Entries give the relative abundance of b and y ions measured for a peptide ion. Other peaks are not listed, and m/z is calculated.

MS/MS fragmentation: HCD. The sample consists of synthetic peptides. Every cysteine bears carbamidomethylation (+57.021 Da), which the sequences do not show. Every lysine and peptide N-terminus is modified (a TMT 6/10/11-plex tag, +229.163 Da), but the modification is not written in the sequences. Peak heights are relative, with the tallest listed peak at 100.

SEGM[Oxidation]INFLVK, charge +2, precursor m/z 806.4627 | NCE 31
317.202  15 = b1
376.276  100 = y1
446.245  34 = b2
475.344  36 = y2
503.266  12 = b3
588.428  18 = y3
650.302  15 = b4
735.497  19 = y4
849.540  27 = y5
877.429  9 = b6
962.624  10 = y6
1024.497  11 = b7
1137.581  18 = b8
1166.681  10 = y8
1236.650  19 = b9

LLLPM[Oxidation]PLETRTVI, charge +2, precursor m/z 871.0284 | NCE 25
343.254  31 = b1
456.338  38 = b2
488.319  1 = y4
569.422  100 = b3
586.821  3 = y10++
589.367  30 = y5
666.475  3 = b4
705.423  7 = b10++
755.947  4 = b11++
805.481  16 = b12++
813.511  7 = b5
928.546  8 = y8
1152.690  10 = b8
1172.634  29 = y10
1285.718  6 = y11
1398.802  6 = y12

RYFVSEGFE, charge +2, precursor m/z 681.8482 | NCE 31
148.060  28 = y1
295.129  25 = y2
386.271  11 = b1
398.239  6 = b4++
441.755  12 = b5++
506.277  60 = b6++
534.787  100 = b7++
608.322  69 = b8++
696.403  12 = b3
795.471  18 = b4
882.503  8 = b5
1011.546  29 = b6
1068.568  72 = b7
1215.636  11 = b8

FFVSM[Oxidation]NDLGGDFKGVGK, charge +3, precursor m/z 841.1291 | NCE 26
376.276  5 = y1
377.239  16 = b1
433.297  10 = y2
473.826  6 = y5++
524.307  12 = b2
547.360  100 = y6++
589.387  11 = y4
604.874  4 = y7++
623.375  16 = b3
633.385  6 = y8++
661.895  9 = y9++
718.437  59 = y10++
832.972  8 = y12++
950.006  12 = y14++
967.000  6 = b13++
999.540  8 = y15++
1073.074  8 = y16++
1086.513  13 = b7
1428.667  7 = b11

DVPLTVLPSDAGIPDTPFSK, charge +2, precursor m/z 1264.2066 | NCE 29
345.197  19 = b1
376.276  9 = y1
444.266  46 = b2
463.308  7 = y2
541.318  3 = b3
654.402  14 = b4
707.429  27 = y4
755.450  22 = b5
780.909  1 = y13++
808.477  44 = y5
854.518  46 = b6
967.603  93 = b7
1020.556  100 = y7
1042.578  6 = y18++
1133.640  4 = y8
1151.687  3 = b9
1190.662  11 = y9
1261.699  24 = y10
1266.714  20 = b10
1337.751  6 = b11
1376.726  4 = y11
1394.773  9 = b12
1463.758  4 = y12
1507.857  36 = b13
1560.811  70 = y13
1673.895  20 = y14
1719.937  10 = b15
1772.963  5 = y15
1820.984  5 = b16
1874.011  5 = y16

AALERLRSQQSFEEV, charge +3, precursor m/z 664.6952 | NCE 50
118.086  54 = y1
301.207  65 = b1
372.244  100 = b2
385.740  24 = b5++
442.282  4 = b6++
485.328  54 = b3
563.848  48 = b8++
614.371  38 = b4
627.878  47 = b9++
691.907  10 = b10++
735.423  5 = b11++
770.472  4 = b5
883.556  7 = b6

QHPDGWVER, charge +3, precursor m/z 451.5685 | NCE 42
175.119  37 = y1
248.147  3 = b2++
304.162  7 = y2
354.187  6 = b4++
358.229  100 = b1
382.698  2 = b5++
403.230  13 = y3
495.288  30 = b2
589.309  6 = y4
646.331  49 = y5
707.367  1 = b4
761.358  31 = y6
764.389  1 = b5
858.410  6 = y7

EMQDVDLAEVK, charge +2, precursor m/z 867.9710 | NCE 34
359.213  79 = b1
376.276  100 = y1
475.344  68 = y2
490.253  36 = b2
604.387  36 = y3
618.312  26 = b3
675.424  35 = y4
733.339  98 = b4
788.508  64 = y5
832.407  24 = b5
903.535  25 = y6
947.434  74 = b6
1002.603  29 = y7
1060.518  20 = b7
1117.630  11 = y8
1131.555  16 = b8
1245.689  6 = y9
1260.598  19 = b9
1359.666  8 = b10
1376.729  7 = y10

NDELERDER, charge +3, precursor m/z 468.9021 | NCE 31
175.119  14 = y1
288.148  4 = y4++
304.162  67 = y2
344.213  1 = b1
409.212  15 = y6++
419.188  4 = y3
459.240  28 = b2
473.733  25 = y7++
493.759  4 = b6++
551.272  100 = b7++
588.283  22 = b3
615.794  11 = b8++
701.367  4 = b4
830.409  3 = b5

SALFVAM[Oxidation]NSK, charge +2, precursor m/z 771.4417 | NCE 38
317.202  43 = b1
376.276  34 = y1
388.239  86 = b2
463.308  26 = y2
501.323  100 = b3
577.351  30 = y3
648.392  96 = b4
724.386  5 = y4
747.460  57 = b5
795.423  8 = y5
818.497  34 = b6
894.492  4 = y6
965.533  1 = b7
1041.560  3 = y7
1079.576  1 = b8
1166.608  1 = b9

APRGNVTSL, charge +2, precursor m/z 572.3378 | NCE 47
132.102  32 = y1
219.134  40 = y2
301.207  100 = b1
306.195  5 = b4++
320.182  5 = y3
363.216  26 = b5++
398.260  8 = b2
412.751  6 = b6++
463.274  7 = b7++
506.790  8 = b8++
554.361  2 = b3
590.314  4 = y6
611.383  5 = b4
725.426  9 = b5
746.416  1 = y7
824.494  1 = b6
843.468  12 = y8

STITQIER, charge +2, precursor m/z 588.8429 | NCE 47
175.119  100 = y1
304.162  9 = y2
317.202  22 = b1
417.246  9 = y3
418.250  53 = b2
531.334  34 = b3
545.304  4 = y4
632.382  24 = b4
646.352  7 = y5
759.436  4 = y6
760.440  18 = b5
860.484  3 = y7
873.524  1 = b6